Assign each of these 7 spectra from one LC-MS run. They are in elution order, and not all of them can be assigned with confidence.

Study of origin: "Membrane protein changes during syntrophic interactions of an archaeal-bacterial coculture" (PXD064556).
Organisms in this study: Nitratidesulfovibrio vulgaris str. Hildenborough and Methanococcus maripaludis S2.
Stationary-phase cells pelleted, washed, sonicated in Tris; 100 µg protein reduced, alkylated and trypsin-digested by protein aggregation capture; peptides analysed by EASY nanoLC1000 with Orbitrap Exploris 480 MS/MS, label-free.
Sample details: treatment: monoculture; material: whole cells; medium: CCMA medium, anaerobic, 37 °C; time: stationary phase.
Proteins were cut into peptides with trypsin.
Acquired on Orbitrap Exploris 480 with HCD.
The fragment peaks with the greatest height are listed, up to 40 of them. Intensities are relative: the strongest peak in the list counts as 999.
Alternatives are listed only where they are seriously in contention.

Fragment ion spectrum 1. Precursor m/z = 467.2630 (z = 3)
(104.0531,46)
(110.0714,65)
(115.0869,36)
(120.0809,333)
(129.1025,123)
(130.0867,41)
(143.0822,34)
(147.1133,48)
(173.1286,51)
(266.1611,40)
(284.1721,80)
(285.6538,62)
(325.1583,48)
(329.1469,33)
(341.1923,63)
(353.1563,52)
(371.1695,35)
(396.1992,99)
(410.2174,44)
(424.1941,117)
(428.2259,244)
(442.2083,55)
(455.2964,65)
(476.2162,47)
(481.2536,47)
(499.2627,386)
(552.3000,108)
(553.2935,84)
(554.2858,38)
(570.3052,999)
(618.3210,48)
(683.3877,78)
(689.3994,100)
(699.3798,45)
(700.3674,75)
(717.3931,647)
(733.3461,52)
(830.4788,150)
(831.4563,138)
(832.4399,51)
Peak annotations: 570.3052 y6; 717.3931 b6; 499.2627 y5; 120.0809 immonium F; 428.2259 y4; 830.4788 b7; 129.1025 y1-H2O; 689.3994 a6; 553.2935 b5-NH3; 284.1721 y2; 683.3877 y7; 700.3674 b6-NH3; 110.0714 immonium H; 455.2964 b4; 341.1923 y3; 285.6538 y6++; 353.1563 int. ASGH; 147.1133 y1; 481.2536 y5-H2O; 476.2162 int. NVDF; 699.3798 b6-H2O; 410.2174 y4-H2O; 130.0867 y1-NH3; 266.1611 y2-H2O; 115.0869 int. AA-CO; 143.0822 int. AA; 329.1469 int. NVD
Interpretation: KLNVDFIAASGHK 99%
Monoisotopic mass: 1398.7619 Da
Error: +3.7 ppm
Source protein: O-phospho-L-seryl-tRNA:Cys-tRNA synthase (MMP1240, Q6LXV6)
Taxon: Methanococcus maripaludis

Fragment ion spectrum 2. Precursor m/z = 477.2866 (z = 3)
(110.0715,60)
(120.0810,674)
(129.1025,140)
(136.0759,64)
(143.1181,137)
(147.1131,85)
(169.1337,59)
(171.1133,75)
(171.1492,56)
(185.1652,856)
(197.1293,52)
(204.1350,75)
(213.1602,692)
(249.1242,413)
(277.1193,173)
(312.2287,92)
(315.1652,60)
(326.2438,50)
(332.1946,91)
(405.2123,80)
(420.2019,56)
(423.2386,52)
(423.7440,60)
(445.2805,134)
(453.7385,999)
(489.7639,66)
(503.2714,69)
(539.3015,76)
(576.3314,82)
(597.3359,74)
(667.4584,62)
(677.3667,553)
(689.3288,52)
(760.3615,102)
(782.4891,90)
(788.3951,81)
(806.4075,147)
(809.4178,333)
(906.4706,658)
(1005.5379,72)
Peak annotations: 453.7385 y8++; 185.1652 a2; 213.1602 b2; 906.4706 y8; 809.4178 y7; 129.1025 y1-H2O; 312.2287 int. VLV; 147.1131 y1; 405.2123 y7++; 597.3359 y5; 1005.5379 y9; 503.2714 y9++; 110.0715 immonium H; 169.1337 int. VP-CO; 689.3288 int. PPDHEL; 197.1293 int. VP; 326.2438 b3
Interpretation: LVLVVPPDHELAK 99%
Monoisotopic mass: 1428.8341 Da
Error: +2.7 ppm
Source protein: Transcriptional regulator, LysR Family Member (MMP1712, Q6LWJ7)
Taxon: Methanococcus maripaludis

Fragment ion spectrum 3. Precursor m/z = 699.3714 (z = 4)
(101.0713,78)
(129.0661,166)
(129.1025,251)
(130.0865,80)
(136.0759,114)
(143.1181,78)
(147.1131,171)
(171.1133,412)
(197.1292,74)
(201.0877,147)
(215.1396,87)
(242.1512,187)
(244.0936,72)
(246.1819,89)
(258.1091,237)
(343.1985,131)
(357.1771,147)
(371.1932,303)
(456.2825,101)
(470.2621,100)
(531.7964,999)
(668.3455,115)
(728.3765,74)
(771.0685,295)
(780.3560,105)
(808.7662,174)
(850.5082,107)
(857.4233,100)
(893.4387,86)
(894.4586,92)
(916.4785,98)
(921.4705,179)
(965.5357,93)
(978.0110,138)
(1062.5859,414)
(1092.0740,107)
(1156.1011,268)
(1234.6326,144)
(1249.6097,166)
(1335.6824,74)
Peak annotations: 531.7964 y9++; 1062.5859 y9; 171.1133 b2; 371.1932 b4; 771.0685 y21+++; 1156.1011 y21++; 129.1025 y1-H2O; 258.1091 int. GAE; 242.1512 b3; 921.4705 y16++; 808.7662 y22+++; 147.1131 y1; 129.0661 int. GA; 201.0877 int. AE; 357.1771 int. LGAD; 1234.6326 y11; 978.0110 y17++; 343.1985 a4; 668.3455 y12++; 136.0759 immonium Y; 850.5082 y7; 1092.0740 y19++; 456.2825 y4-H2O; 857.4233 y15++; 965.5357 y8; 894.4586 y25+++; 246.1819 y2; 130.0865 y1-NH3; 143.1181 a2; 101.0713 int. GA-CO; 1335.6824 y12; 728.3765 y19+++; 244.0936 int. GAD
Interpretation: LGAELGADIIKTNYTGDPDTFKEVVK 99%
Monoisotopic mass: 2793.4436 Da
Error: +4.6 ppm
Source protein: 2-amino-3,7-dideoxy-D-threo-hept-6-ulosonate synthase (aroA', Q6LZE3)
Taxon: Methanococcus maripaludis

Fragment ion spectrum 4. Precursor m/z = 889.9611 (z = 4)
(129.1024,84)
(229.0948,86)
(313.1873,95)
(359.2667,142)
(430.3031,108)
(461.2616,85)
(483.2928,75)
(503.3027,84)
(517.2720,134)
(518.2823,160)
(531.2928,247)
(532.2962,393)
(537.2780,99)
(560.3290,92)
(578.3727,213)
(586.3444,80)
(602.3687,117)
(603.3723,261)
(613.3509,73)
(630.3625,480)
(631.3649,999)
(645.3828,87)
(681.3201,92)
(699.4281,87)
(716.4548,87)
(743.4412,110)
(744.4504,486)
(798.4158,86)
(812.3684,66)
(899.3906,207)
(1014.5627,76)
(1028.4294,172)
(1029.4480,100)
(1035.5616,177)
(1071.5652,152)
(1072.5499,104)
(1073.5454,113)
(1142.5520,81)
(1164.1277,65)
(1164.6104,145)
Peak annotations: 899.3906 y7; 1028.4294 y8; 681.3201 y5; 1014.5627 b18++; 812.3684 y6
Interpretation: IGNVTEKDFVIKNNKDIVITSSLESMDEVYR 60%

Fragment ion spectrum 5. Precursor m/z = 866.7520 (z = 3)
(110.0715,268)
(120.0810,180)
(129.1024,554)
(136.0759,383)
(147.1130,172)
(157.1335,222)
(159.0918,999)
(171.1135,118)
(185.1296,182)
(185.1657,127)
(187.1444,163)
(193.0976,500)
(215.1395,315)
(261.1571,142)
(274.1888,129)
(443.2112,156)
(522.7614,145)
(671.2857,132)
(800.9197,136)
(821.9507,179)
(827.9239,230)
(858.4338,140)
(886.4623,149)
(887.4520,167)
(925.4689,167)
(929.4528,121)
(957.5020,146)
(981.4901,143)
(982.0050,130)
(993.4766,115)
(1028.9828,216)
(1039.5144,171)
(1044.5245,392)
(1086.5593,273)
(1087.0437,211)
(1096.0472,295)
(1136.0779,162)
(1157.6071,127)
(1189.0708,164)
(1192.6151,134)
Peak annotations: 159.0918 immonium W; 129.1024 y1-H2O; 193.0976 a2; 1044.5245 y9; 136.0759 immonium Y; 1096.0472 y19++; 110.0715 immonium H; 827.9239 y14++; 1087.0437 y19-H2O++; 120.0810 immonium F; 147.1130 y1; 887.4520 y15-H2O++; 1189.0708 y20++; 886.4623 y7; 957.5020 y8; 522.7614 y9++; 981.4901 y17++; 261.1571 y2; 671.2857 b11++; 1157.6071 y10; 171.1135 int. IG
Interpretation: GYWNDIGHPWDVLSANNHFLNK at M+1 90%
Monoisotopic mass: 2596.2248 Da

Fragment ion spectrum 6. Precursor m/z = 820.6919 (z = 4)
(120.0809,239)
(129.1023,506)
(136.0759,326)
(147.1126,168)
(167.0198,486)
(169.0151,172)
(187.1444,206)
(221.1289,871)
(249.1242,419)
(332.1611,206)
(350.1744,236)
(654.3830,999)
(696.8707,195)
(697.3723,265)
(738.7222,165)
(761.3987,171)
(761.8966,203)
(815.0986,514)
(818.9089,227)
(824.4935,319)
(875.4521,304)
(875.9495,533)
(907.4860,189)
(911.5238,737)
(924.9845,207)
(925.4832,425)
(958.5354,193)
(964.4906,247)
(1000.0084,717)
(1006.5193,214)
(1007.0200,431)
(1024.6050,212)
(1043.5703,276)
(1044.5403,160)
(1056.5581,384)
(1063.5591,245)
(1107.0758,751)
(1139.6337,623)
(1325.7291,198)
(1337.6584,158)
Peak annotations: 875.9495 y15++ isotope; 129.1023 y1-H2O; 1007.0200 y17++ isotope; 925.4832 y16++ isotope; 1056.5581 b11; 136.0759 immonium Y; 875.4521 y15++; 697.3723 y12++ isotope; 818.9089 y14++; 1006.5193 y17++; 924.9845 y16++; 761.8966 y13++ isotope; 696.8707 y12++; 761.3987 y13++; 147.1126 y1
Interpretation: LATQIGSNLTGVLYVLDEPSIGLHQRDNQK 90%
Monoisotopic mass: 3278.7259 Da
Error: +3.8 ppm
Source protein: UvrABC system protein A (uvrA, Q6LZA0)
Taxon: Methanococcus maripaludis

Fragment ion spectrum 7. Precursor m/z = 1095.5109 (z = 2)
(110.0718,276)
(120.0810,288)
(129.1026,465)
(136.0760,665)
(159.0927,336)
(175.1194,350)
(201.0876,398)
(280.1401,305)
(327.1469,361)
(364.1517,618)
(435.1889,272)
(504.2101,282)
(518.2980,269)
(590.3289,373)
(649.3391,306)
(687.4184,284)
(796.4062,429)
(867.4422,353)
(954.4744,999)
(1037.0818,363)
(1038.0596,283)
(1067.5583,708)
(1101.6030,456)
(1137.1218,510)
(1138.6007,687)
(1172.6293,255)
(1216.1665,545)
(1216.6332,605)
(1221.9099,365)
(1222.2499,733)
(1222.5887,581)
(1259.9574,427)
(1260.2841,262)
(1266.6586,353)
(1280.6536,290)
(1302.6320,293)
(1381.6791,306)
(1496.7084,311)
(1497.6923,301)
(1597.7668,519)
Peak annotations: 954.4744 y8; 1067.5583 y9; 1138.6007 y10; 136.0760 immonium Y; 364.1517 b3; 1597.7668 y14; 796.4062 y6; 201.0876 b2; 867.4422 y7; 1266.6586 y11; 175.1194 y1; 1496.7084 y13; 1381.6791 y12; 649.3391 y5; 120.0810 immonium F; 504.2101 b5-H2O; 435.1889 b4; 518.2980 y4
Interpretation: AEYASATDDQALSAFMELTR 99%
Monoisotopic mass: 2188.9947 Da
Error: +5.7 ppm
Source protein: Tryptophan synthase beta chain (trpB, Q6LYI8)
Taxon: Methanococcus maripaludis